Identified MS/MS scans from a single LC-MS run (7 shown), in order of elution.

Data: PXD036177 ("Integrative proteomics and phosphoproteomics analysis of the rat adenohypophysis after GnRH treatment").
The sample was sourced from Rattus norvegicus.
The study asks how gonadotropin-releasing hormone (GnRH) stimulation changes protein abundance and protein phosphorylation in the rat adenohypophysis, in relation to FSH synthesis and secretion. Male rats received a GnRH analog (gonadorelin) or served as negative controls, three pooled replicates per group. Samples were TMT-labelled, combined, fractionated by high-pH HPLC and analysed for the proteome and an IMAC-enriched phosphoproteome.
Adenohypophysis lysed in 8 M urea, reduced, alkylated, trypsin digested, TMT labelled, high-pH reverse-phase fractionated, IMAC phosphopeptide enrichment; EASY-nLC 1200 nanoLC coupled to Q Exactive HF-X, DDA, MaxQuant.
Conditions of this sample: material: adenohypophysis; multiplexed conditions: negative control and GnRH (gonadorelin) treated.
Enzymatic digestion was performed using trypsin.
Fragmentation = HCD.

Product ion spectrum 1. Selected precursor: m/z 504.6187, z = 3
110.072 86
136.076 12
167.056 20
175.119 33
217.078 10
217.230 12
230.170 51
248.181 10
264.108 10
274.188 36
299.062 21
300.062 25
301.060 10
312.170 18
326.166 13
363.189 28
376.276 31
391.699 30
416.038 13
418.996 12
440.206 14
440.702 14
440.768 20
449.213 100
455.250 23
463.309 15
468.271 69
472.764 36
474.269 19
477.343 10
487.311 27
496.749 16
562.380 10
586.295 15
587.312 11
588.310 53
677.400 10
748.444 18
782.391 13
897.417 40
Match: (tmt)-HM(ox)HIADVSK(tmt)
Assignment confidence: 99%
PTMs: a TMT 6/10/11-plex tag on the N-terminus, oxidation on M2 and a TMT 6/10/11-plex tag on K9
Intensity explained: 23%
Taxon: Rattus norvegicus
Observed mass: 1510.834 Da
Order taken from the database: H1-H3
Explained peaks: 376.276 y1, 463.309 y2, 562.380 y3, 677.400 y4, 748.444 y5, 326.166 b3^2, 110.072 Imm-H, 230.170 tag ion

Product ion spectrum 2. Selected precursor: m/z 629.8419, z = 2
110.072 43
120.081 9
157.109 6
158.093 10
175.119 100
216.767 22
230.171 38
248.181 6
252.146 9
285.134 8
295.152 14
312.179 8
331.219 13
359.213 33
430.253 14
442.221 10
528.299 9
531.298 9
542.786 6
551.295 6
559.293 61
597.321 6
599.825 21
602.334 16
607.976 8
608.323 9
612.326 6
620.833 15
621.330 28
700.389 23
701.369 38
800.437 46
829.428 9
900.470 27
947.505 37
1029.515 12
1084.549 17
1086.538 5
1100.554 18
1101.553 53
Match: (tmt)-EAEAAVFHR
Assignment confidence: 99%
PTMs: a TMT 6/10/11-plex tag on the N-terminus
Intensity explained: 74%
Observed mass: 1257.669 Da
Order taken from the database: none
Explained peaks: 175.119 y1, 312.179 y2, 700.389 y6, 829.428 y7, 900.470 y8, 359.213 b1, 430.253 b2, 559.293 b3, 701.369 b5, 800.437 b6, 947.505 b7, 542.786 b8^2, 157.109 y1-H2O, 158.093 y1-NH3, 295.152 y2-NH3, 442.221 y3-NH3, 612.326 b4-H2O, 331.219 a1, 531.298 a3, 620.833 parent-H2O^2, 621.330 parent-NH3^2, 285.134 int FH, 110.072 Imm-H, 120.081 Imm-F, 230.171 tag ion

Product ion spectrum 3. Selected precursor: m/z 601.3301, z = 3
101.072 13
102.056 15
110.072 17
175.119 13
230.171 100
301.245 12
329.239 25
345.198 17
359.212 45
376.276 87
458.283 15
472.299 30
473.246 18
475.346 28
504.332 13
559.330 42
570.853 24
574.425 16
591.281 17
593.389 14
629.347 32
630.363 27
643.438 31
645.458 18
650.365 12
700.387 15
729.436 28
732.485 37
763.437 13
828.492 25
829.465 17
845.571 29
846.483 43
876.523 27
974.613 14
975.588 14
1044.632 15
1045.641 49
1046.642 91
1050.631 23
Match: (tmt)-AQAEAQQPVFNTLR
Assignment confidence: 90%
PTMs: a TMT 6/10/11-plex tag on the N-terminus
Intensity explained: 23%
Observed mass: 1800.968 Da
Order taken from the database: A1-E4, P8-V9, F10-L13
Explained peaks: 175.119 y1, 650.365 y5, 846.483 y7, 629.347 b4, 700.387 b5, 829.465 y7-NH3, 101.072 Imm-Q, 102.056 Imm-E, 230.171 tag ion

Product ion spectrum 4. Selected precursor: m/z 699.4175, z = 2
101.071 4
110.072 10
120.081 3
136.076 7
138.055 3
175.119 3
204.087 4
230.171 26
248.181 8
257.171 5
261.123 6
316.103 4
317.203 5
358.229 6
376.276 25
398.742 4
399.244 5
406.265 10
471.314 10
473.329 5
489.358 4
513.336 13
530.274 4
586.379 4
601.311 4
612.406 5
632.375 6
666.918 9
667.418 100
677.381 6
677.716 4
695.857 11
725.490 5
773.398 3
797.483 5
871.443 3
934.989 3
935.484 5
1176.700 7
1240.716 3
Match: (tmt)-SFGQM(ox)LLK(tmt)
Assignment confidence: 90%
PTMs: a TMT 6/10/11-plex tag on the N-terminus, oxidation on M5 and a TMT 6/10/11-plex tag on K8
Intensity explained: 47%
Taxon: Rattus norvegicus
Observed mass: 1396.820 Da
Order taken from the database: F2-L6
Explained peaks: 376.276 y1, 489.358 y2, 317.203 b1, 667.418 parent-CH4SO^2, 101.071 Imm-Q, 120.081 Imm-F, 230.171 tag ion

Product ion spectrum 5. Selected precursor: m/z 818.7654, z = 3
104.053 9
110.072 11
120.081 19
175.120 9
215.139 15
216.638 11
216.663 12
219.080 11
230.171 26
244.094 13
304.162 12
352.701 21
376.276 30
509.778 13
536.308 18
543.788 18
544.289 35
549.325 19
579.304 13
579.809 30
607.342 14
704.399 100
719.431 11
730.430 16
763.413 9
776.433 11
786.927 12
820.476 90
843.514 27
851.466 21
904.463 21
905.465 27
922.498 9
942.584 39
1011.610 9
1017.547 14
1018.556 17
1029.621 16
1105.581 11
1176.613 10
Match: (tmt)-VLGSGSLVSMQDEAFPAC(cam)K(tmt)
Assignment confidence: 99%
PTMs: a TMT 6/10/11-plex tag on the N-terminus, carbamidomethylation on C18 and a TMT 6/10/11-plex tag on K19
Intensity explained: 51%
Taxon: Rattus norvegicus
Observed mass: 2453.274 Da
Order taken from the database: V1-S6, M10-E13
Explained peaks: 376.276 y1, 536.308 y2, 607.342 y3, 704.399 y4, 352.701 y4^2, 851.466 y5, 922.498 y6, 730.430 b6, 843.514 b7, 942.584 b8, 1029.621 b9, 905.465 y6-NH3, 1011.610 b9-H2O, 219.080 int SM, 244.094 int QD, 104.053 Imm-M, 120.081 Imm-F, 230.171 tag ion

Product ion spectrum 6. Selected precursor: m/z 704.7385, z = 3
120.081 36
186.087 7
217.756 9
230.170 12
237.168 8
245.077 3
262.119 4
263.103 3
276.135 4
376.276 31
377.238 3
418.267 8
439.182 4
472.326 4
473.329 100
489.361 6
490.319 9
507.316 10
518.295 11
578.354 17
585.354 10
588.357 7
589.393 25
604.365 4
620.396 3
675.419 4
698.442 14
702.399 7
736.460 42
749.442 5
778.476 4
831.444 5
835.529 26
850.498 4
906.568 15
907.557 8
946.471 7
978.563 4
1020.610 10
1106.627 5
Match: (tmt)-NFLVFQGAVESIAMK(tmt)
Assignment confidence: 98%
PTMs: a TMT 6/10/11-plex tag on the N-terminus and a TMT 6/10/11-plex tag on K15
Intensity explained: 26%
Observed mass: 2111.194 Da
Order taken from the database: N1-L3, V4-F5, G7-A8, V9-E10, S11-I12
Explained peaks: 376.276 y1, 507.316 y2, 578.354 y3, 778.476 y5, 604.365 b3, 850.498 b5, 978.563 b6, 1106.627 b8, 120.081 Imm-F, 230.170 tag ion

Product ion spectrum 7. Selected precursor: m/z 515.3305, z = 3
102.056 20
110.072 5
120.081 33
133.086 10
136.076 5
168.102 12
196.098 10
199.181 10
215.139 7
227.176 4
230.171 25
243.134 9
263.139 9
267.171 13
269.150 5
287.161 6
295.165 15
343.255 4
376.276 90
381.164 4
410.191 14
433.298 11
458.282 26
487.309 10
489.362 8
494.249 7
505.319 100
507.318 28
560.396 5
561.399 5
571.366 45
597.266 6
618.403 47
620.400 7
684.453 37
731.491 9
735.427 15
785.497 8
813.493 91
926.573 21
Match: (tmt)-LDILELLEK(tmt)
Assignment confidence: 99%
PTMs: a TMT 6/10/11-plex tag on the N-terminus and a TMT 6/10/11-plex tag on K9
Intensity explained: 71%
Taxon: Rattus norvegicus
Observed mass: 1542.970 Da
Order taken from the database: none
Explained peaks: 376.276 y1, 505.319 y2, 618.403 y3, 731.491 y4, 487.309 y6^2, 343.255 b1, 458.282 b2, 571.366 b3, 684.453 b4, 813.493 b5, 926.573 b6, 785.497 a5, 199.181 int IL-CO, 215.139 int LE-CO, 227.176 int IL, 243.134 int LE, 102.056 Imm-E, 230.171 tag ion